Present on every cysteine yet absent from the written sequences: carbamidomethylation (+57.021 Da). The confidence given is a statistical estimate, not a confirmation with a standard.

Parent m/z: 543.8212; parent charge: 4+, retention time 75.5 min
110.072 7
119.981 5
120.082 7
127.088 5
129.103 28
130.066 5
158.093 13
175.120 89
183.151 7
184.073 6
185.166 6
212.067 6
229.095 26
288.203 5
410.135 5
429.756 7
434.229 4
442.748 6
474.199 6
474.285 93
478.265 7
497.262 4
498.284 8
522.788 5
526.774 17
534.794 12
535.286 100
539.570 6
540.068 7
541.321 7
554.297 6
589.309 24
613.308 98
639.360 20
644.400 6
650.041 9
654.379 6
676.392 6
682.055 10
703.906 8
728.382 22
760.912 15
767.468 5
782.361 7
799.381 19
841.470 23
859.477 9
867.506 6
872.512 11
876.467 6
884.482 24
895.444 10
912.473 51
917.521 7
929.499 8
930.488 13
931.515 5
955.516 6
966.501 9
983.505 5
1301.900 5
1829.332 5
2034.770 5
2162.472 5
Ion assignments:
  175.120 y1 +R
  654.379 y5
  554.297 y9^2+
  639.360 y11^2+ +GL
  760.912 y13^2+ +N[Deamidated]K
  917.521 y16^2+ +TVL
  682.055 y18^3+ +PL
  767.468 b7
  158.093 y1-NH3
  539.570 p-NH3^4+
Candidate: KPLTVLN[Deamidated]KGLENPLPERPR [likely]
Neutral mass: 2171.256 Da

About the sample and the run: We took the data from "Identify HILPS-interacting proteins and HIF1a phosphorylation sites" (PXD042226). The sample material stems from Homo sapiens. Sample details: material: RNA pull-down eluate; treatment: bait: biotinylated sense HILPS RNA. Cleavage enzyme: trypsin. Which instrument and fragmentation? Q Exactive and HCD.